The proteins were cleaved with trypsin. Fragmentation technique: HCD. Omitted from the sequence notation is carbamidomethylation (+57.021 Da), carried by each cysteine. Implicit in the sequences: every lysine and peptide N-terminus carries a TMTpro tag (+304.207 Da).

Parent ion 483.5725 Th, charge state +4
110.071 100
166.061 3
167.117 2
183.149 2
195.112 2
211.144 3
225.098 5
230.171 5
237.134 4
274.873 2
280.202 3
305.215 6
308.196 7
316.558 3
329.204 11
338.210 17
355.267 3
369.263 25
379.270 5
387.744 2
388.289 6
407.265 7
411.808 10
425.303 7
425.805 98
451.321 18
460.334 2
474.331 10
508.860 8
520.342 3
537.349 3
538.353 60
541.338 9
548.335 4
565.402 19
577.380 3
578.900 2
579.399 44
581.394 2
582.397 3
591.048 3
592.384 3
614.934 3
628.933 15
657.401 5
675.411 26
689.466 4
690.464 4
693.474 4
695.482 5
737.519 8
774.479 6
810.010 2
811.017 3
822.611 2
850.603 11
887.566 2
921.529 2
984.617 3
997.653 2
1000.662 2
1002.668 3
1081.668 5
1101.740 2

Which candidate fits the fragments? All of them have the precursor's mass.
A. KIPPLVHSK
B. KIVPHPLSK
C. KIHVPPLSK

Answer: A, KIPPLVHSK.

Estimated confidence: 99%
Peak identities: 110.071 -> H immonium | 167.117 -> PP-CO internal | 183.149 -> IP-CO internal | 195.112 -> PP internal | 211.144 -> IP internal | 225.098 -> HS internal | 237.134 -> VH internal | 305.215 -> cleaved tag | 308.196 -> IPP internal | 329.204 -> y3-H2O^2 | 338.210 -> y3^2 | 369.263 -> b1^2 | 387.744 -> y4^2 | 407.265 -> PPLV internal | 425.805 -> b2^2 | 451.321 -> y1 | 474.331 -> b3^2 | 520.342 -> y2-H2O | 538.353 -> y2 | 541.338 -> y7^2 | 579.399 -> b5^2 | 628.933 -> b6^2 | 657.401 -> y3-H2O | 675.411 -> y3 | 737.519 -> b1 | 774.479 -> y4 | 822.611 -> a2 | 850.603 -> b2 | 887.566 -> y5 | 984.617 -> y6 | 1081.668 -> y7